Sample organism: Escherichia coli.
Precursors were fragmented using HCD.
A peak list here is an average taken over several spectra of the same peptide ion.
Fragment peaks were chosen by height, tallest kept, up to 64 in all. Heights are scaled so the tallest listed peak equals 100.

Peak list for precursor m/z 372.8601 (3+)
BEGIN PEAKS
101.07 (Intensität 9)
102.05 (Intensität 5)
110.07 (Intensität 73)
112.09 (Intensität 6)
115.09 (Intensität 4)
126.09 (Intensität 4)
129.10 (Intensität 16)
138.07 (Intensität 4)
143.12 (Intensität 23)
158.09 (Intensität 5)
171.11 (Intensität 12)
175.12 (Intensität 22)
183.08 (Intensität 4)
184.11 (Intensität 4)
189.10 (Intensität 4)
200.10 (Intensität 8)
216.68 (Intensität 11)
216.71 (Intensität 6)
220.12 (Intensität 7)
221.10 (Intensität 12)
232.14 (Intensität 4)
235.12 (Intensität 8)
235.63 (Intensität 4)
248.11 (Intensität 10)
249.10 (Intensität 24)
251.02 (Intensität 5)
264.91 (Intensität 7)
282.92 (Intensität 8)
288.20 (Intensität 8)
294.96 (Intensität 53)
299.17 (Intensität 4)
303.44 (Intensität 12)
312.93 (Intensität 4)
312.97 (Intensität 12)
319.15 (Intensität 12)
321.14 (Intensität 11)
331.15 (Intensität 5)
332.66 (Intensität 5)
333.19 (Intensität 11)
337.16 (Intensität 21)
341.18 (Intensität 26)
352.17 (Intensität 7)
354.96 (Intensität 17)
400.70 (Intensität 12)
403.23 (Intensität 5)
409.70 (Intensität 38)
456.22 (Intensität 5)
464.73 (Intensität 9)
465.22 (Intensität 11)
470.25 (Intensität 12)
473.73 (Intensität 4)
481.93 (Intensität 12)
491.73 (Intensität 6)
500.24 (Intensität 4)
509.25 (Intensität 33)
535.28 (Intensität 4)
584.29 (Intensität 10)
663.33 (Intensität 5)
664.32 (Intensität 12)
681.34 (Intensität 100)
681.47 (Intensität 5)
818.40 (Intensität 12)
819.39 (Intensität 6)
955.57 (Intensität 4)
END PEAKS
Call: VAQHPNHTGR (prob. 99%)
Formula: C46H73N19O14
Calculated mass: 1115.5584 Da
Matched intensity: 62%
Backbone bonds with an ion: 9 of 9
From protein: Succinyl-diaminopimelate desuccinylase (dapE, P0AED7)
Matched peaks: 175.12 y1; 232.14 y2; 333.19 y3; 470.25 y4; 235.63 y4++; 584.29 y5; 681.34 y6; 341.18 y6++; 818.40 y7; 409.70 y7++; 473.73 y8++; 509.25 y9++; 171.11 b2; 299.17 b3; 158.09 y1-NH3; 663.33 y6-H2O; 664.32 y6-NH3; 332.66 y6-NH3++; 400.70 y7-H2O++; 464.73 y8-H2O++; 465.22 y8-NH3++; 500.24 y9-H2O++; 143.12 a2; 200.10 int(AQ); 235.12 int(HP); 337.16 int(AQH); 101.07 imm(Q); 110.07 imm(H); 112.09 imm(R-NH3); 819.39 y7 isotope